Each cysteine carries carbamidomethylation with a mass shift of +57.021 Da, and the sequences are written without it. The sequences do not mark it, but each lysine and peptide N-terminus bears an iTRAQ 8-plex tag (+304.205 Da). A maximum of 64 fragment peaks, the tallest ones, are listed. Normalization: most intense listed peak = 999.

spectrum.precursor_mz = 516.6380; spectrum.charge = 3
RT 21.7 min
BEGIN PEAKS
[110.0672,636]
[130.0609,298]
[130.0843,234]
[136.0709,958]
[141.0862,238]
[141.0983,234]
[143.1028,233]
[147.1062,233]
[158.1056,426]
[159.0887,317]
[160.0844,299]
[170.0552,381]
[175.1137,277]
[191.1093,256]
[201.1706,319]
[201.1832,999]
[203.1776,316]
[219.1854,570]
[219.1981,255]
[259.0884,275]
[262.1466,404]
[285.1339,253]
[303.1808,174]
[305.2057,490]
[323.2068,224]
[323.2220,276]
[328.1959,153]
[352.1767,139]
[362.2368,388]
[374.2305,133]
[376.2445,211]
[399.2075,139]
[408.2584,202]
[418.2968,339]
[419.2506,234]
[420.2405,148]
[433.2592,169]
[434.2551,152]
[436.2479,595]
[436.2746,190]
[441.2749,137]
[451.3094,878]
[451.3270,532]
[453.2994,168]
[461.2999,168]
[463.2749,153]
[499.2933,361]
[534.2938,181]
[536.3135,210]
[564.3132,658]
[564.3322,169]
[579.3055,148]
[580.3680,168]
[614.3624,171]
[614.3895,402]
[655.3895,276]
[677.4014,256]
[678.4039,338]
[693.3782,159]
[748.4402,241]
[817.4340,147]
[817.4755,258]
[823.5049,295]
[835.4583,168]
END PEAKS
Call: MQLASVYK (prob. 0.99)
Matched intensity: 19% | Bonds covered: 7 of 7 | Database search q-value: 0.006 | Neutral mass: 1546.892 Da
Fragment annotation: {"451.31": "y1", "614.39": "y2", "436.25": "b1", "564.31": "b2", "677.40": "b3", "748.44": "b4", "835.46": "b5", "408.26": "a1", "536.31": "a2"}

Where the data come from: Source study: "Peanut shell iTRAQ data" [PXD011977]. The sample under study is from Arachis hypogaea. Conditions of this sample: run type: fraction series; material: shell; extract: high-pH reversed-phase peptide fraction; itraq channels: mixed treatment conditions. enzyme=trypsin. Instrument for these spectra: TripleTOF 5600.